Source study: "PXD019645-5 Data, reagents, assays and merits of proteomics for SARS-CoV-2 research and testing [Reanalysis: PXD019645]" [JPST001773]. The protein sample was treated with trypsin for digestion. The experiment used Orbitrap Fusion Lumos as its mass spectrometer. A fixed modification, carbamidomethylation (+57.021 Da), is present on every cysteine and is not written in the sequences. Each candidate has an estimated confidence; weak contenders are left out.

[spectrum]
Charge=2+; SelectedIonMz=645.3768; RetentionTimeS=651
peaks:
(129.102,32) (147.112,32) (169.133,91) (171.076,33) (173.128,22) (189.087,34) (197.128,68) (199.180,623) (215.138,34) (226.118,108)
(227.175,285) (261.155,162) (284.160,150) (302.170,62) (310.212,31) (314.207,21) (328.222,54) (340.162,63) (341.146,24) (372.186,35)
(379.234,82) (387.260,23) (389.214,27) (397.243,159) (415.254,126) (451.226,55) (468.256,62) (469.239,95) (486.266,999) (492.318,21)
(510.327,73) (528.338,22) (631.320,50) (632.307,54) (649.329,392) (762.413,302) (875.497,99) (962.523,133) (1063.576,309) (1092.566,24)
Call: LITSIIYPQNK - 99%
Share of listed intensity explained: 93%; Backbone bonds with an ion: 9 of 10; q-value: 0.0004; Residues the ladder does not order: none
Ion assignments: 147.112 y1, 261.155 y2, 389.214 y3, 486.266 y4, 649.329 y5, 762.413 y6, 875.497 y7, 962.523 y8, 1063.576 y9, 227.175 b2, 328.222 b3, 415.254 b4, 528.338 b5, 129.102 y1-H2O, 372.186 y3-NH3, 468.256 y4-H2O, 469.239 y4-NH3, 632.307 y5-NH3, 310.212 b3-H2O, 397.243 b4-H2O, 510.327 b5-H2O, 199.180 a2, 387.260 a4, 171.076 int. TS-H2O, 189.087 int. TS, 197.128 int. IT-H2O, 215.138 int. IT, 226.118 int. PQ, 284.160 int. ITS-H2O, 302.170 int. ITS, 314.207 int. SII, 340.162 int. PQN